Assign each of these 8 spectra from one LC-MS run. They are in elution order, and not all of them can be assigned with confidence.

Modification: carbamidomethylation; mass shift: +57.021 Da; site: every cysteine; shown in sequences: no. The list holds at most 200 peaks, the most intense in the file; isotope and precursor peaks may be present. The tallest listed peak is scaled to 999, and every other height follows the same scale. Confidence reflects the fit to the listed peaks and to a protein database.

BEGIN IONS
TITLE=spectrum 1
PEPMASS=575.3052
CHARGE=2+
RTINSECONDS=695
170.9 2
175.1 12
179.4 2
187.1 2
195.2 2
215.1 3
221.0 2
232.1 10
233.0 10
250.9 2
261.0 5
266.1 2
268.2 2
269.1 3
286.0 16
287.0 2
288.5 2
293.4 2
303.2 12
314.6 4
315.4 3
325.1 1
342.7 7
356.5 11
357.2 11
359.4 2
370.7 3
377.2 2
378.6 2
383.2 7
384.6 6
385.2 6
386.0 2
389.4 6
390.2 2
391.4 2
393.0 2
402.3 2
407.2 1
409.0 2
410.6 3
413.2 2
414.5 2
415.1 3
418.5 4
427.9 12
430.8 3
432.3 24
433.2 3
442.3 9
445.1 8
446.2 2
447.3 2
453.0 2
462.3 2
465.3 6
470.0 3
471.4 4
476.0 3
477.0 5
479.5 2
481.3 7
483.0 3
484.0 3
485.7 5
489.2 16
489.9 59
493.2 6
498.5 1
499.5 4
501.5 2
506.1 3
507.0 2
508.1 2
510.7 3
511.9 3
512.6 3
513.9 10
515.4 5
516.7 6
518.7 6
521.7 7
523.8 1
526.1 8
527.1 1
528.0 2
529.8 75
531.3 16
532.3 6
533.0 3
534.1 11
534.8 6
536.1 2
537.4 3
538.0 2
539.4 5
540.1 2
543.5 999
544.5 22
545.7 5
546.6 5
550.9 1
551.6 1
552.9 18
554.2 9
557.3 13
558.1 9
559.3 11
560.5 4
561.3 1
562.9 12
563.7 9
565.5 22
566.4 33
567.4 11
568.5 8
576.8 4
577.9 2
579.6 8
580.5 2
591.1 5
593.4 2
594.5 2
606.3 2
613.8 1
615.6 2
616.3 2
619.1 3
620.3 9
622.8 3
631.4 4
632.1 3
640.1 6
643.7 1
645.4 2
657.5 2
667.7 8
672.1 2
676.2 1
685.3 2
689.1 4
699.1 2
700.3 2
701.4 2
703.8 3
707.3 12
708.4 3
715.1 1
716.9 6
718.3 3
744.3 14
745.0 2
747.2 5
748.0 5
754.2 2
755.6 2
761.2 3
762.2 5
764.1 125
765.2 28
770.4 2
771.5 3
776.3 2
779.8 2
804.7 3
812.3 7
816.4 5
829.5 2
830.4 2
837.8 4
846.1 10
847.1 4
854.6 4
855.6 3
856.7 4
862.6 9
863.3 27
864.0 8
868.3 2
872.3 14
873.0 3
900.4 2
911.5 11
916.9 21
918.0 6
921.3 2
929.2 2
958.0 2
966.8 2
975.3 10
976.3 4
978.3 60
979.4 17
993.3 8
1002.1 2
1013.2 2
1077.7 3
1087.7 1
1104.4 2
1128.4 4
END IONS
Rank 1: M(+15.99)IQTESRLR
P(correct): 90%
What each peak is: parent-H2O^2 = 566.4

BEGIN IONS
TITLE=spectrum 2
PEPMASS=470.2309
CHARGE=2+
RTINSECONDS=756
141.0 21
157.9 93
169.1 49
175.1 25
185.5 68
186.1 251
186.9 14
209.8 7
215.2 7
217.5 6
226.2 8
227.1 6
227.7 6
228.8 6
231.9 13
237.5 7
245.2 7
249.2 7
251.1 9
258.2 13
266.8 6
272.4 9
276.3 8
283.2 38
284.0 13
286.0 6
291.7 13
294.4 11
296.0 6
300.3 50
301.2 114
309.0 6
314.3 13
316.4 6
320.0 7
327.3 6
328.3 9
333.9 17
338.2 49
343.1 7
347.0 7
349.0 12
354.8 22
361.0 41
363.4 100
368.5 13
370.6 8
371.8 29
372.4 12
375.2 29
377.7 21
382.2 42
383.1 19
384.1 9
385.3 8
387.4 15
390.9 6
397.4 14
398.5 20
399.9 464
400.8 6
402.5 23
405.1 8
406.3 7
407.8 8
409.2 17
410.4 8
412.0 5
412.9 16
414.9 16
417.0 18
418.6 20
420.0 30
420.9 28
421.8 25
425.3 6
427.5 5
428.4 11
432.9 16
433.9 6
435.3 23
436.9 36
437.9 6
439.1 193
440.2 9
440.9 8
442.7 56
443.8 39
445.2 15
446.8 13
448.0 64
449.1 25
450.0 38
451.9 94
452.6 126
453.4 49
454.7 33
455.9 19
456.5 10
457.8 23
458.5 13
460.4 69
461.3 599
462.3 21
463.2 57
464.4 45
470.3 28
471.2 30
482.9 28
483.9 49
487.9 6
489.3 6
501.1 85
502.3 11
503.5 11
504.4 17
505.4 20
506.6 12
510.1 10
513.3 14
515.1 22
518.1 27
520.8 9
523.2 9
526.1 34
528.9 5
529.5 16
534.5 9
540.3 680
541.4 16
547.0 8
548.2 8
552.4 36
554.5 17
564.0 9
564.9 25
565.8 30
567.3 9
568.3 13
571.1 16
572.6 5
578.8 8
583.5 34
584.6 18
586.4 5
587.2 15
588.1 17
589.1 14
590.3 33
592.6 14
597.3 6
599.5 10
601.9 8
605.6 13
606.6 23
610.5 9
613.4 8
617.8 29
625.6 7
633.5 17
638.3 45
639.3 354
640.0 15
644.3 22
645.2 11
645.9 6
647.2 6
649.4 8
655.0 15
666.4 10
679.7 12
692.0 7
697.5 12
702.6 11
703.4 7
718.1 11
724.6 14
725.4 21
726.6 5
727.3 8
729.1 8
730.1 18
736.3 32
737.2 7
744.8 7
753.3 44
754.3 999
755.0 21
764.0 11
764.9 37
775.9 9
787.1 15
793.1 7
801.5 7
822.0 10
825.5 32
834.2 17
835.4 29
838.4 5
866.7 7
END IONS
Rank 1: NADVTTYR
P(correct): 99%
What each peak is: y1 +R = 175.1, y2 +Y = 338.2, y3 +T = 439.1, y4 +T = 540.3, y5 +V = 639.3, y6 +D = 754.3, y7 +A = 825.5, b2 +NA = 186.1, b3 +D = 301.2, b4 +V = 399.9, b5 +T = 501.1, y6-H2O = 736.3, b2-NH3 = 169.1, b3-H2O = 283.2, b4-H2O = 382.2, a2 or y1-NH3 = 157.9, parent-H2O^2 = 461.3, b4 isotope = 400.8, y3 isotope = 440.2, b5 isotope = 502.3, y4 isotope = 541.4, y6-H2O isotope = 737.2

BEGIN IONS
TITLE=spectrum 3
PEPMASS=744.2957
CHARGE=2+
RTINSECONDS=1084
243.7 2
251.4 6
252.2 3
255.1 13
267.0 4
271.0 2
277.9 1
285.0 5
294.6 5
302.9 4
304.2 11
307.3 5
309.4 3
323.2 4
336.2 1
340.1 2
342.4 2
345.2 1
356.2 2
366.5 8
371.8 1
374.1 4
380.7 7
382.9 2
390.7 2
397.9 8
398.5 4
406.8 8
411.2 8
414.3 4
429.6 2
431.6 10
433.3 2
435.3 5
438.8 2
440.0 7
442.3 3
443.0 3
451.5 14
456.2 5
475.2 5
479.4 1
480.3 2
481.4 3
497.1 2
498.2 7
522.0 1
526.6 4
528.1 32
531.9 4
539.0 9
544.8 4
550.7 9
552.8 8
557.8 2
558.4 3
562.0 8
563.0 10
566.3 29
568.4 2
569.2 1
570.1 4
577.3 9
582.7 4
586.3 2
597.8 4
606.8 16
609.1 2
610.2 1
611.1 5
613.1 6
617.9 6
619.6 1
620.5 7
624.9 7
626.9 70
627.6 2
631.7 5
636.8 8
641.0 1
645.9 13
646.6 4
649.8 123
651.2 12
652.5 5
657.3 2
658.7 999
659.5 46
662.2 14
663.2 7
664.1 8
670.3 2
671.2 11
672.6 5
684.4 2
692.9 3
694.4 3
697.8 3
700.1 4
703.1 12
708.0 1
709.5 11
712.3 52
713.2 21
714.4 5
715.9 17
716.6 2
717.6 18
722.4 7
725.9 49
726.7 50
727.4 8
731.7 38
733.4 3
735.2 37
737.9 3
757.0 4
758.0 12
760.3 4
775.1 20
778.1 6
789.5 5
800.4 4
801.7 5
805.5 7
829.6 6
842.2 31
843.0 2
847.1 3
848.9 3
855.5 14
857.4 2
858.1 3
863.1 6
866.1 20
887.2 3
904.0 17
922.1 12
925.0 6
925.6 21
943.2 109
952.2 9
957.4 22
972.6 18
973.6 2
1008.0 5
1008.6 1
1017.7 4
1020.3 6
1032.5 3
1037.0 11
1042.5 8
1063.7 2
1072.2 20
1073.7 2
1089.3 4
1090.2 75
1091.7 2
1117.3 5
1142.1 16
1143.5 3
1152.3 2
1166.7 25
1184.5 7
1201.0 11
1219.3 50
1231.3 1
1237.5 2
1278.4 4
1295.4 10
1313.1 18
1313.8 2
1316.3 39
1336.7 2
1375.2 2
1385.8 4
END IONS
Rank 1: GNPEM(+15.99)TEM(+15.99)DFER
P(correct): 99%
What each peak is: y4 = 566.3, y6 +EM(+15.99) = 842.2, y7 +T = 943.2, y8 +M(+15.99) = 1090.2, y9 +E = 1219.3, y10 +P = 1316.3, y10^2 = 658.7, b7 = 775.1, y10-H2O^2 = 649.8, b5-NH3 = 528.1, parent-H2O^2 = 735.2, y6 isotope = 843.0

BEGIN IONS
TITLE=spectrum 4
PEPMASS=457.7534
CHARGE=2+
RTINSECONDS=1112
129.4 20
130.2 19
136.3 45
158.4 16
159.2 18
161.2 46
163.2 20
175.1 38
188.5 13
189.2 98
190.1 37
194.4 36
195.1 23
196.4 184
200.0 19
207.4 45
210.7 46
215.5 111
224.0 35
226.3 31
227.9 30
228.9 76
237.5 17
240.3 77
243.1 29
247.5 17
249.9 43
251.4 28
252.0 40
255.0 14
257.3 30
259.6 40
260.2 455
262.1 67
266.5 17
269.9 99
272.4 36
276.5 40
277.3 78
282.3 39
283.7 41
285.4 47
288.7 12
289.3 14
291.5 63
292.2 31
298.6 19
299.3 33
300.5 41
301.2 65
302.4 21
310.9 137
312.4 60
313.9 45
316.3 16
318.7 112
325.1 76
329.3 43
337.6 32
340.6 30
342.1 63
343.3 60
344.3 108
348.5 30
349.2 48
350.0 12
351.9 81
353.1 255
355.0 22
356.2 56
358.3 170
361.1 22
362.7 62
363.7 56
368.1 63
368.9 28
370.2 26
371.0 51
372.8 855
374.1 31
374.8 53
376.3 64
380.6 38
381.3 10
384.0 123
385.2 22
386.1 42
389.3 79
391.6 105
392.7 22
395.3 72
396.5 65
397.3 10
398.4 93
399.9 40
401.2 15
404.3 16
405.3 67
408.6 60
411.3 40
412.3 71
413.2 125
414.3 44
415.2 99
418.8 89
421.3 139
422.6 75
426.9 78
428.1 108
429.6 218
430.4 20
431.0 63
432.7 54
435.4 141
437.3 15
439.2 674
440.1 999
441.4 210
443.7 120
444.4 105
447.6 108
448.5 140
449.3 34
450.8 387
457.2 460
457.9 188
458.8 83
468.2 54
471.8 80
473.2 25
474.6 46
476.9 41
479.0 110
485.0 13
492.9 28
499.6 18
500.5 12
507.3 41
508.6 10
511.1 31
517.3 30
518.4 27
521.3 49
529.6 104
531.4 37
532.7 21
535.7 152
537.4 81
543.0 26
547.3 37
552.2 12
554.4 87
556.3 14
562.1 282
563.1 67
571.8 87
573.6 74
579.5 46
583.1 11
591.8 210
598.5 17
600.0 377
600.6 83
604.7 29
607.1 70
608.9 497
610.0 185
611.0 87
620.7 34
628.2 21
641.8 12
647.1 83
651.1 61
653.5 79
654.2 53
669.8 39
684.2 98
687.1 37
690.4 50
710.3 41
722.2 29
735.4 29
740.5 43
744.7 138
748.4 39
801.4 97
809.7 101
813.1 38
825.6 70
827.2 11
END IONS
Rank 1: none found

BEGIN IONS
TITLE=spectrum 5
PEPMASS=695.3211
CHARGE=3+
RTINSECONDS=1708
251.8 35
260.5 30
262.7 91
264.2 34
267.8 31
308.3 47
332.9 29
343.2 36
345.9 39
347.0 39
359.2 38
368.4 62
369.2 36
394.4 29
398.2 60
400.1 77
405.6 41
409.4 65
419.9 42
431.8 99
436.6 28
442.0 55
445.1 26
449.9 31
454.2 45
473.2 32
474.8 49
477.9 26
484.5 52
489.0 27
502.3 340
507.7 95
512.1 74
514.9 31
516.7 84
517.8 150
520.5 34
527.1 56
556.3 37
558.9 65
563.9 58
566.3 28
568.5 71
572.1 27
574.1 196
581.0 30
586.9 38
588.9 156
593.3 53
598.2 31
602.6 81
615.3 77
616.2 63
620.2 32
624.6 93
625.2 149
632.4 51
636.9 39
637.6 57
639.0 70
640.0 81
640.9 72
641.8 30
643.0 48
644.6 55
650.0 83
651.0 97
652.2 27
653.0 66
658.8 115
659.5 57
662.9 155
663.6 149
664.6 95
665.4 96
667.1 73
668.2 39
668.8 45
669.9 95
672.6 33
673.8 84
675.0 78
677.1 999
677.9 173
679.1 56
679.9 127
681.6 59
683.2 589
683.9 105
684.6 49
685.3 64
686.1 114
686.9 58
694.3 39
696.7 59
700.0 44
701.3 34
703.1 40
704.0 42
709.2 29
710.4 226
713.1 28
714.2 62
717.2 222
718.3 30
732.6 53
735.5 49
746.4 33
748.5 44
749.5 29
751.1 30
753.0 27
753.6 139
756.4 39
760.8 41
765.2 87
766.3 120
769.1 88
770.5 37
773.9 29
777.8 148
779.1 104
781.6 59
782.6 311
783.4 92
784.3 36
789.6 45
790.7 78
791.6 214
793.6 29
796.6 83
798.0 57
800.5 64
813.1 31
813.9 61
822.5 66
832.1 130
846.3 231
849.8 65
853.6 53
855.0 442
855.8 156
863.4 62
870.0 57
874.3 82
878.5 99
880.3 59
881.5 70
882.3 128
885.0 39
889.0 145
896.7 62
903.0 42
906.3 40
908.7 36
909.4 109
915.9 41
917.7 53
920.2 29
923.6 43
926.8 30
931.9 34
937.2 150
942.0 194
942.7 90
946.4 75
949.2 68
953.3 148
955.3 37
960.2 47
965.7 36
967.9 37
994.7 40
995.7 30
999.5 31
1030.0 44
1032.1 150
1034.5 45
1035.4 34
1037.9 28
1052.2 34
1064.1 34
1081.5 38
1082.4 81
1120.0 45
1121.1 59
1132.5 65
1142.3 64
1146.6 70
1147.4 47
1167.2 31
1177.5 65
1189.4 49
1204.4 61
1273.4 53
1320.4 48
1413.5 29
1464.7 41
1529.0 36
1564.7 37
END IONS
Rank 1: GSSEKVEWEDGNTYPMVR
P(correct): 90%
What each peak is: y4 = 502.3, y5 +Y = 665.4, y6 +T = 766.3, y7 +N = 880.3, y8 +G = 937.2, b5 = 489.0, b7 +VE = 717.2, b9 +WE = 1032.1, b9^2 = 516.7, b10^2 +D = 574.1, b11 +G = 1204.4, b11^2 = 602.6, b13^2 +NT = 710.4, b14^2 +Y = 791.6, y9-H2O^2 = 517.8, b9-H2O^2 = 507.7, b14-H2O^2 = 782.6, b7 isotope = 718.3

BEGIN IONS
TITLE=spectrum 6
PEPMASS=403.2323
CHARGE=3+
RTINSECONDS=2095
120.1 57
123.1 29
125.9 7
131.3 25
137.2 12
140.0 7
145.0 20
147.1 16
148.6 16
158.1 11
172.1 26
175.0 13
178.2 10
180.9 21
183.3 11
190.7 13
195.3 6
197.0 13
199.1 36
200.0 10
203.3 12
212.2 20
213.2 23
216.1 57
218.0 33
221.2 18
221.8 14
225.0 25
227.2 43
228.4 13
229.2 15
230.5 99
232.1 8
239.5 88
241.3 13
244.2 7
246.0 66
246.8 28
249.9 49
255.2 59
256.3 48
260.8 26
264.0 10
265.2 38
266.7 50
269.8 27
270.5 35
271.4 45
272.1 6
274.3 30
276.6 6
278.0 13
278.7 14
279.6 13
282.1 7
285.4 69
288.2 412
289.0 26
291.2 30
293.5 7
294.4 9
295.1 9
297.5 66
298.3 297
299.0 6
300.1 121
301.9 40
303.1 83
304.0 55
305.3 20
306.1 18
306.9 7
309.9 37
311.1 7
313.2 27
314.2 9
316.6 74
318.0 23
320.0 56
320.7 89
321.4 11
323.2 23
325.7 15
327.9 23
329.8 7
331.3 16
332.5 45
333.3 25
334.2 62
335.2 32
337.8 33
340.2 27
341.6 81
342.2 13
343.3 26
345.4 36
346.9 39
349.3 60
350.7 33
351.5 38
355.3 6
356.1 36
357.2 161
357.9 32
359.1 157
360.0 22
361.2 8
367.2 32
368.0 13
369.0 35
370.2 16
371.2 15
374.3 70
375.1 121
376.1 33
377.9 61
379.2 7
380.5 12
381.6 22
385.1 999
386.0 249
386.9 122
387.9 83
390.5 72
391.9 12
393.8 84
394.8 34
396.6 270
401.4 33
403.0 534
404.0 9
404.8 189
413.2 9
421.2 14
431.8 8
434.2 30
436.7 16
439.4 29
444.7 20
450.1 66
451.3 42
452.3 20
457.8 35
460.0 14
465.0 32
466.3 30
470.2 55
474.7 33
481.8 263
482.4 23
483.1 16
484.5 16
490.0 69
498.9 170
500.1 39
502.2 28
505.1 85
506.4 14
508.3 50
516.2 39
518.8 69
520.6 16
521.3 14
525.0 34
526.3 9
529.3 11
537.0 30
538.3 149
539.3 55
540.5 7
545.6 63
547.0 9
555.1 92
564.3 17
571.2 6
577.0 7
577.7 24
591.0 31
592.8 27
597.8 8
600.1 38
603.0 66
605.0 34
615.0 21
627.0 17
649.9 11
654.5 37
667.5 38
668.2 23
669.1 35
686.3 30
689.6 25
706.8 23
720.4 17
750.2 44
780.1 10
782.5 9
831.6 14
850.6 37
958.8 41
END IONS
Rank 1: MKVVFLEDVK
P(correct): 90%
What each peak is: b3 +MKV = 359.1, b5^2 +VF = 303.1, b8^2 +LED = 481.8, imm. F = 120.1

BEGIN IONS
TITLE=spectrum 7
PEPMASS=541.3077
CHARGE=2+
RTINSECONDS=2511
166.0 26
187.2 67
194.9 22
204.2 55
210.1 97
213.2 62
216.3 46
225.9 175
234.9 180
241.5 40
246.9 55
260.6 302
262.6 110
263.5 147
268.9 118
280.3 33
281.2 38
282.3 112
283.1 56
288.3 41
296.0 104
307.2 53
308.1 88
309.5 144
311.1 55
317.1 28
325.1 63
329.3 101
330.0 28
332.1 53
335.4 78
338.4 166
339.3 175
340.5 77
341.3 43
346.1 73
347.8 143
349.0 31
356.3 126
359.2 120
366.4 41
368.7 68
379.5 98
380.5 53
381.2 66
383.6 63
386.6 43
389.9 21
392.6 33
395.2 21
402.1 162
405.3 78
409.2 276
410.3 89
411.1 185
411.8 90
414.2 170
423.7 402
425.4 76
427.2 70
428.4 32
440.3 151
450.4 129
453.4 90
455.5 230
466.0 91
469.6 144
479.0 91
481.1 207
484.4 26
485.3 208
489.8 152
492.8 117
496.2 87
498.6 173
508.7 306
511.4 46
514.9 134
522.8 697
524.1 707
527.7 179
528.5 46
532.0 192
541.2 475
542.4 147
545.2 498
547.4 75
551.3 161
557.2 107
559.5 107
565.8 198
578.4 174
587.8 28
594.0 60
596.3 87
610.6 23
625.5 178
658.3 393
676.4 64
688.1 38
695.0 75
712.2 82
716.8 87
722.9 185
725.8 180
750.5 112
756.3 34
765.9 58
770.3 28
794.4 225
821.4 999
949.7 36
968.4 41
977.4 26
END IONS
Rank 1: LFYLGEALR
P(correct): 90%
What each peak is: y3 +ALR = 359.2, y5 +GE = 545.2, y6 +L = 658.3, y7 +Y = 821.4, y8 +F = 968.4, b7 = 794.4

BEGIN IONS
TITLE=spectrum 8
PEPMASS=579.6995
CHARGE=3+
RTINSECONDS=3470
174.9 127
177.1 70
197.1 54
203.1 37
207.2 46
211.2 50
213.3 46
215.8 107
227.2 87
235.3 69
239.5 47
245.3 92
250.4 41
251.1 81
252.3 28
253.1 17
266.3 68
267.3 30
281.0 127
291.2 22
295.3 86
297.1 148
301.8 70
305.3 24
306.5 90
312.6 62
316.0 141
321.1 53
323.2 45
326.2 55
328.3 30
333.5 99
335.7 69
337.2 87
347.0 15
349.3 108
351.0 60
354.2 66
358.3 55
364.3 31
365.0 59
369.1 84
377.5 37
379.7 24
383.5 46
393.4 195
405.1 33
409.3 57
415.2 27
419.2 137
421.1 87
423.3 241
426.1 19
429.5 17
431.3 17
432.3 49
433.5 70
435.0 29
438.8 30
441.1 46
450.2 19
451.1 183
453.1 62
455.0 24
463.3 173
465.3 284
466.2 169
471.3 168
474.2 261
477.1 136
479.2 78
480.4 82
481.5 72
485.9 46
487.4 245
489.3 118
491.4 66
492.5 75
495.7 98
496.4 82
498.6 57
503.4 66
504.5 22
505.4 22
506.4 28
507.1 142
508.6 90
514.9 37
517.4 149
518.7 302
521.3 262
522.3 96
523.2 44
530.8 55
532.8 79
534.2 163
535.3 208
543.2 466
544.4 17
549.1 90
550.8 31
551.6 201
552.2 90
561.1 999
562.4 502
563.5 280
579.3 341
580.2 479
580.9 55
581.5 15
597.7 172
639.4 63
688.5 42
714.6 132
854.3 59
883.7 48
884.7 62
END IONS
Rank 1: none found

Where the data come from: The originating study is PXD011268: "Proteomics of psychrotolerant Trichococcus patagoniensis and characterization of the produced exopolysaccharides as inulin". The sample was obtained from Trichococcus patagoniensis. Experimental condition: strain: DSM 18806T; material: cells; treatment: growth at 30 °C; extract: French press lysate, in-gel tryptic digest; fraction: gel slice d. Proteins were digested with trypsin. Instrument: LTQ Orbitrap, CID. Fragments were measured at unit resolution, so match them within 0.5 m/z.